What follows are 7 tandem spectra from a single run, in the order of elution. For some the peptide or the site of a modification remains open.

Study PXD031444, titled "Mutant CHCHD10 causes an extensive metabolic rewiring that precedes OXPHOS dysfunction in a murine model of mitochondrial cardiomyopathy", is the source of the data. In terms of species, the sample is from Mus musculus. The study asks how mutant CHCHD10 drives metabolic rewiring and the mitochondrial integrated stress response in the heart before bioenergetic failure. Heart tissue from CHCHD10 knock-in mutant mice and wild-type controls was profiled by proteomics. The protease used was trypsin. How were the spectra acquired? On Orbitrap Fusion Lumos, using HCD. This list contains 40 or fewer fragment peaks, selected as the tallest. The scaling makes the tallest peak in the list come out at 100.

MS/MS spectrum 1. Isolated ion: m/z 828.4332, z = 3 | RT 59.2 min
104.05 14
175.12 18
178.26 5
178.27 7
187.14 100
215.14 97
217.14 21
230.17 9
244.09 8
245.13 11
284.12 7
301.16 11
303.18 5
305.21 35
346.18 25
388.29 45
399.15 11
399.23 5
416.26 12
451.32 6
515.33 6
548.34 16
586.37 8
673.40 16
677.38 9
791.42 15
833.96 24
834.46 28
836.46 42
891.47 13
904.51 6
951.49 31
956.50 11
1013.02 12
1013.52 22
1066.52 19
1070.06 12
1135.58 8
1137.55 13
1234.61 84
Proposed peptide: TLMLNEDK[TMTpro]PADDYSAVLQR
Assignment confidence: very strong, 99%
Elemental formula: C101[13C]7H176N26[15N]2O36S
Share of listed intensity explained: 86%
From protein: Sarcalumenin (Srl, Q7TQ48)
Position in protein: 40-58
Measured neutral mass: 2482.278 Da
Matched peaks:
104.05 14 imm(M)
175.12 18 y1
178.26 5 ?
178.27 7 ?
187.14 100 a2
215.14 97 b2
217.14 21 internal LM-CO
230.17 9 ?
244.09 8 internal NE
245.13 11 internal LM
284.12 7 internal PAD
301.16 11 ?
303.18 5 y2
305.21 35 intact tag
346.18 25 b3
388.29 45 ?
399.15 11 internal PADD
399.23 5 y3-NH3
416.26 12 y3
451.32 6 ?
515.33 6 y4
548.34 16 internal DK[TMTpro]
586.37 8 y5
673.40 16 y6
677.38 9 internal EDK[TMTpro]
791.42 15 internal NEDK[TMTpro]
833.96 24 y12++
834.46 28 y12++ M+1
836.46 42 y7
891.47 13 y13++
904.51 6 ?
951.49 31 y8
956.50 11 ?
1013.02 12 y15++
1013.52 22 y15++ M+1
1066.52 19 y9
1070.06 12 ?
1135.58 8 ?
1137.55 13 y10
1234.61 84 y11

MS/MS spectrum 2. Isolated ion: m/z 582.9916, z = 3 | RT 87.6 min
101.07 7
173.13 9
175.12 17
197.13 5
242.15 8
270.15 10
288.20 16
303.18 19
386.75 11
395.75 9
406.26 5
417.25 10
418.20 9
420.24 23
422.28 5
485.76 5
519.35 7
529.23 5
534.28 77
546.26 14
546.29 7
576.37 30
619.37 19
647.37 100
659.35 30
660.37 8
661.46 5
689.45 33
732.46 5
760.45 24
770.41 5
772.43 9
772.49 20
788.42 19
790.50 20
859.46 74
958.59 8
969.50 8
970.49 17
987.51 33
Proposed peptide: [TMTpro]-N[Deamidated]NLLQAELEELR
Assignment confidence: strong, 95%
Runners-up: [TMTpro]-NN[Deamidated]LLQAELEELR (very weak, 5%)
Localization is not certain.
Elemental formula: C69[13C]7H128N18[15N]2O26
Share of listed intensity explained: 63%
Measured neutral mass: 1745.953 Da
Matched peaks for the leading candidate:
101.07 7 imm(Q)
173.13 9 ?
175.12 17 y1
197.13 5 ?
242.15 8 internal LQ
270.15 10 ?
288.20 16 y2
303.18 19 ?
386.75 11 ?
395.75 9 ?
406.26 5 ?
417.25 10 y3
418.20 9 ?
420.24 23 b1
422.28 5 ?
485.76 5 ?
519.35 7 ?
529.23 5 ?
534.28 77 b2
546.26 14 ?
546.29 7 y4
576.37 30 ?
619.37 19 a3
647.37 100 b3
659.35 30 ?
660.37 8 ?
661.46 5 ?
689.45 33 ?
732.46 5 a4
760.45 24 b4
770.41 5 y6-H2O
772.43 9 ?
772.49 20 ?
788.42 19 y6
790.50 20 ?
859.46 74 y7
958.59 8 ?
969.50 8 y8-H2O
970.49 17 y8-NH3
987.51 33 y8

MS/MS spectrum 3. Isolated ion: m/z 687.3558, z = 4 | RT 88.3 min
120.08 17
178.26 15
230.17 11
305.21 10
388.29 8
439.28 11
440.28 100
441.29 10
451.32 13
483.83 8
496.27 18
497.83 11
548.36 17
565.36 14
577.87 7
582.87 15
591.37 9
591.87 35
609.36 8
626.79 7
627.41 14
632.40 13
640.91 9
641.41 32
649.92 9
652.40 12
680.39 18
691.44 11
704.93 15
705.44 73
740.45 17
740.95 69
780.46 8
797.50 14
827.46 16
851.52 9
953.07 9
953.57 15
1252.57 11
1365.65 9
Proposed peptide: IDQLEC[Carbamidomethyl]DHQLIQEALIFDNK[TMTpro]
Assignment confidence: strong, 90%
Elemental formula: C114[13C]7H193N29[15N]2O39S
Share of listed intensity explained: 16%
From protein: Alpha-actinin-1 (Actn1, Q7TPR4)
Position in protein: 685-704
Measured neutral mass: 2745.394 Da
Matched peaks:
120.08 17 imm(F)
178.26 15 ?
230.17 11 ?
305.21 10 intact tag
388.29 8 ?
439.28 11 ?
440.28 100 ?
441.29 10 ?
451.32 13 y1
483.83 8 ?
496.27 18 ?
497.83 11 ?
548.36 17 ?
565.36 14 y2
577.87 7 ?
582.87 15 ?
591.37 9 ?
591.87 35 ?
609.36 8 ?
626.79 7 b10++
627.41 14 ?
632.40 13 ?
640.91 9 ?
641.41 32 ?
649.92 9 ?
652.40 12 ?
680.39 18 y3
691.44 11 ?
704.93 15 ?
705.44 73 ?
740.45 17 ?
740.95 69 ?
780.46 8 ?
797.50 14 ?
827.46 16 y4
851.52 9 ?
953.07 9 ?
953.57 15 ?
1252.57 11 b10
1365.65 9 b11

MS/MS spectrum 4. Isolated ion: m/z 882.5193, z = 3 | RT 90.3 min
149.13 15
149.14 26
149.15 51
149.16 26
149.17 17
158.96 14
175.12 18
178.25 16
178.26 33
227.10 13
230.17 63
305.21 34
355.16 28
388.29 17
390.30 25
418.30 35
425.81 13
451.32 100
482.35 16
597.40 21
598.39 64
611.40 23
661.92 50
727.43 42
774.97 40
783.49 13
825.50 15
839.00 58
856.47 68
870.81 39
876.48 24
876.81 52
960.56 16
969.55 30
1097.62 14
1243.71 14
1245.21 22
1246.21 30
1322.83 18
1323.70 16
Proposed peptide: [TMTpro]-IK[TMTpro]IE[Dehydrated]FTPEQIEEFK[TMTpro]
Assignment confidence: moderate, 80%
Runners-up: [TMTpro]-IK[TMTpro]IEFT[Dehydrated]PEQIEEFK[TMTpro] (very weak, 5%)
Localization is not certain.
From protein: Myosin light chain 3 (Myl3, P09542)
Position in protein: 51-64
Measured neutral mass: 2644.536 Da
Matched peaks for the leading candidate:
149.13 15 ?
149.14 26 ?
149.15 51 ?
149.16 26 ?
149.17 17 ?
158.96 14 ?
175.12 18 ?
178.25 16 ?
178.26 33 ?
227.10 13 internal PE
230.17 63 ?
305.21 34 intact tag
355.16 28 internal PEQ
388.29 17 ?
390.30 25 a1
418.30 35 b1
425.81 13 b2++
451.32 100 y1
482.35 16 b3++
597.40 21 ?
598.39 64 y2
611.40 23 b5++
661.92 50 b6++
727.43 42 y3
774.97 40 b8++
783.49 13 ?
825.50 15 ?
839.00 58 b9++
856.47 68 y4
870.81 39 ?
876.48 24 ?
876.81 52 ?
960.56 16 ?
969.55 30 y5
1097.62 14 y6
1243.71 14 ?
1245.21 22 ?
1246.21 30 ?
1322.83 18 b6
1323.70 16 y8

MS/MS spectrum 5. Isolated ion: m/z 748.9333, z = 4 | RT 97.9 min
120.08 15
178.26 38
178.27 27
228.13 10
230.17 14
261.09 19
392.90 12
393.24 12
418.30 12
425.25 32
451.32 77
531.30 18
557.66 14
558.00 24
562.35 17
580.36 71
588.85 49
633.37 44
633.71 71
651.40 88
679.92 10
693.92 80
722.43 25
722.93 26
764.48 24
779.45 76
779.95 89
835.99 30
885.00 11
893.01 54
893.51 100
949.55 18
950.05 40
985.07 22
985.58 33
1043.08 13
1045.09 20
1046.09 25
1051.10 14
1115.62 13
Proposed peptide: [TMTpro]-LNK[TMTpro]D[Dehydrated]DPIGNINLAMEIAEK[TMTpro]
Assignment confidence: weak, 45%
Runners-up: [TMTpro]-LNK[TMTpro]DD[Dehydrated]PIGNINLAMEIAEK[TMTpro] (weak, 45%)
Localization is not certain.
From protein: Alpha-actinin-2 (Actn2, Q9JI91)
Position in protein: 203-221
Measured neutral mass: 2991.704 Da
Matched peaks for the leading candidate:
120.08 15 ?
178.26 38 ?
178.27 27 ?
228.13 10 internal NI
230.17 14 ?
261.09 19 internal ME
392.90 12 ?
393.24 12 ?
418.30 12 b1
425.25 32 ?
451.32 77 y1
531.30 18 ?
557.66 14 ?
558.00 24 ?
562.35 17 y2-H2O
580.36 71 y2
588.85 49 b5++
633.37 44 ?
633.71 71 ?
651.40 88 y3
679.92 10 ?
693.92 80 b7++
722.43 25 b8++
722.93 26 b8++ M+1
764.48 24 y4
779.45 76 b9++
779.95 89 b9++ M+1
835.99 30 b10++
885.00 11 ?
893.01 54 b11++
893.51 100 b11++ M+1
949.55 18 b12++
950.05 40 ?
985.07 22 b13++
985.58 33 b13++ M+1
1043.08 13 ?
1045.09 20 ?
1046.09 25 ?
1051.10 14 ?
1115.62 13 ?

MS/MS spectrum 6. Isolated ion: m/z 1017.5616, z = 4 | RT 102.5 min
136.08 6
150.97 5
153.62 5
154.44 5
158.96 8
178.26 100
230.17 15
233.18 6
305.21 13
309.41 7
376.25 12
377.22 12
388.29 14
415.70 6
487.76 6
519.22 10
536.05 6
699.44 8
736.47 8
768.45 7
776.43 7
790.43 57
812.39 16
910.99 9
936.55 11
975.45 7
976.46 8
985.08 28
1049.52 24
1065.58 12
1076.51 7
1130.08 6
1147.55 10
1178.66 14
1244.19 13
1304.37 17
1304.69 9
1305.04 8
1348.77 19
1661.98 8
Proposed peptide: [TMTpro]-AC[Carbamidomethyl]FEYTAK[TMTpro]PSGYNPPISILGILEAEK[TMTpro]ER isolated at M+1
Assignment confidence: very strong, 99%
Elemental formula: C166[13C]21H296N38[15N]6O53S
Share of listed intensity explained: 54%
Measured neutral mass: 4066.217 Da (M+1 peak)
Matched peaks:
136.08 6 imm(Y)
150.97 5 ?
153.62 5 ?
154.44 5 ?
158.96 8 ?
178.26 100 ?
230.17 15 ?
233.18 6 ?
305.21 13 intact tag
309.41 7 ?
376.25 12 b1
377.22 12 ?
388.29 14 ?
415.70 6 ?
487.76 6 ?
519.22 10 internal PSGYN
536.05 6 ?
699.44 8 ?
736.47 8 y3
768.45 7 y18+++
776.43 7 ?
790.43 57 b8++
812.39 16 b4
910.99 9 b11++
936.55 11 y5
975.45 7 b5
976.46 8 b5 M+1
985.08 28 y15++
1049.52 24 b13++
1065.58 12 y6
1076.51 7 b6
1130.08 6 ?
1147.55 10 b7
1178.66 14 y7
1244.19 13 y20++
1304.37 17 ?
1304.69 9 ?
1305.04 8 ?
1348.77 19 y9
1661.98 8 y12

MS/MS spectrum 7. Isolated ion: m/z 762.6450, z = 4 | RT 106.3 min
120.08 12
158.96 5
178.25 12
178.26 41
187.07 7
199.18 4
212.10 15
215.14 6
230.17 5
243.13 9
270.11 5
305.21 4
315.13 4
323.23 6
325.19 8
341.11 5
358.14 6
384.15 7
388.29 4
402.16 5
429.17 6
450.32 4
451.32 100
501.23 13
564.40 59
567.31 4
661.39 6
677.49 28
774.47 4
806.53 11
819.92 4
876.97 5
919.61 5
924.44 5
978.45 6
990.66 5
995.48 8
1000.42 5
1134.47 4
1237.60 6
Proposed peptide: DATNVGDEGGFAPNILENNEALELLK[TMTpro]
Assignment confidence: strong, 90%
Elemental formula: C126[13C]7H212N32[15N]2O47
Share of listed intensity explained: 70%
From protein: Beta-enolase (Eno3, P21550)
Position in protein: 203-228
Measured neutral mass: 3046.551 Da
Matched peaks:
120.08 12 imm(F)
158.96 5 ?
178.25 12 ?
178.26 41 ?
187.07 7 b2
199.18 4 ?
212.10 15 internal PN
215.14 6 internal LE-CO
230.17 5 ?
243.13 9 internal LE
270.11 5 b3-H2O
305.21 4 intact tag
315.13 4 internal NEA
323.23 6 ?
325.19 8 internal PNI
341.11 5 ?
358.14 6 internal ENN
384.15 7 b4-H2O
388.29 4 ?
402.16 5 b4
429.17 6 internal NNEA
450.32 4 ?
451.32 100 y1
501.23 13 b5
564.40 59 y2
567.31 4 internal PNILE
661.39 6 ?
677.49 28 y3
774.47 4 ?
806.53 11 y4
819.92 4 ?
876.97 5 ?
919.61 5 y5
924.44 5 ?
978.45 6 ?
990.66 5 y6
995.48 8 ?
1000.42 5 ?
1134.47 4 b12
1237.60 6 ?